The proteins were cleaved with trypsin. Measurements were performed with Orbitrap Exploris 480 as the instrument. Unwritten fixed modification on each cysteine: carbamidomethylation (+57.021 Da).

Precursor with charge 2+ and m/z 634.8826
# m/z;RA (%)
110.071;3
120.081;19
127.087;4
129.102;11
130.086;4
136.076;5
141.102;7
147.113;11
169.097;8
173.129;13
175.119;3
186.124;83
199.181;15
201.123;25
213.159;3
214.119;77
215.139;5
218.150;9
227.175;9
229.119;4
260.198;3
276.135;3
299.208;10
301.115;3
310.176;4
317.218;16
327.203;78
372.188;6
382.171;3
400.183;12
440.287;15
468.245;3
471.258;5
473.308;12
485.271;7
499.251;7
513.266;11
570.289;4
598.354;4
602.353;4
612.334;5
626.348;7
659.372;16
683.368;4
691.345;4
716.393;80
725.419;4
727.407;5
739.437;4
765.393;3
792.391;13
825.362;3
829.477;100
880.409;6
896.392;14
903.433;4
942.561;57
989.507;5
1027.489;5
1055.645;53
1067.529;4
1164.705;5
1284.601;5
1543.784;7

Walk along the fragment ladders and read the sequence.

Since the precursor at m/z 634.8826 has charge 2+, its neutral mass is 1267.751 Da.

The y series goes from the C-terminus, and its starting value is water plus a proton (19.018):
y1 147.113: +128.095 = K
y2 218.150: +71.037 = A
y3 317.218: +99.068 = V
y ion 473.308: +156.090 = a gap (could be R, or G + V, in either order)
y ion 602.353: +129.045 = E
y ion 659.372: +57.019 = G
y ion 716.393: +57.021 = G
y ion 829.477: +113.084 = L/I
y ion 942.561: +113.084 = L/I
y ion 1055.645: +113.084 = L/I
End of the y ladder to MH+: 213.11 = a gap (could be G + R, or N + V, in either order)

b series (read from the N-terminus; start 1.007, a proton):
b2 214.119: +213.112 = a gap (could be G + R, or N + V, in either order)
b3 327.203: +113.084 = L/I
b4 440.287: +113.084 = L/I

That gives [213.112]LLLGGE[156.090]VAK; these steps do not settle the rest. L is written for L/I.

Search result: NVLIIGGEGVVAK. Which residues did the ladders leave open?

The gap of 213.112 is NV, calculated 213.111.
The gap of 156.090 is GV, calculated 156.090.
Peptide mass: 1267.750 Da (calculated).

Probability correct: 0.99
Assignments: 129.102: y1-H2O, 130.086: y1-NH3, 147.113: y1, 186.124: a2, 199.181: LI-CO internal, 201.123: y2-NH3, 213.159: VL internal, 214.119: b2, 218.150: y2, 227.175: LI internal, 299.208: a3, 301.115: GGEG internal, 310.176: b3-NH3, 317.218: y3, 327.203: b3, 440.287: b4, 473.308: y5, 602.353: y6, 659.372: y7, 716.393: y8, 829.477: y9, 942.561: y10, 1055.645: y11